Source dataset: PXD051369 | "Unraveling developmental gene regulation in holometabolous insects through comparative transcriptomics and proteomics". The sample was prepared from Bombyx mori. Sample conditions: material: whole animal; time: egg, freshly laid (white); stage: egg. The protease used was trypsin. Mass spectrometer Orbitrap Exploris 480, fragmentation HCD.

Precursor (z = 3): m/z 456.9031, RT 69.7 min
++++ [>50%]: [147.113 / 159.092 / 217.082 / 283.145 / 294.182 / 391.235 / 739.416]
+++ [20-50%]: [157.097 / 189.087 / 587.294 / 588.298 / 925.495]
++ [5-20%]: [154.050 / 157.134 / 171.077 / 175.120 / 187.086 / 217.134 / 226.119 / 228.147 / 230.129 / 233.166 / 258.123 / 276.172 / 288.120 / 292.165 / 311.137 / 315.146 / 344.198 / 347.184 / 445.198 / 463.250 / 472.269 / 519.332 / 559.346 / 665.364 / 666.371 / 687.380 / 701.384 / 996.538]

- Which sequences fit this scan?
  * GVSEAWGYKPFK [99%]

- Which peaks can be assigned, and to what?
  y_1: 147.113
b_2: 157.097
imm. W: 159.092
internal SE-CO: 189.087
internal SE: 217.082
b_3-H2O: 226.119
internal AW-CO: 230.129
internal AW: 258.123
y_2-H2O: 276.172
internal SEA: 288.120
internal YK: 292.165
y_2: 294.182
internal AWG: 315.146
y_3: 391.235
y_7++: 463.250
y_4: 519.332
y_5-NH3: 665.364
y_6: 739.416
y_7: 925.495
y_8: 996.538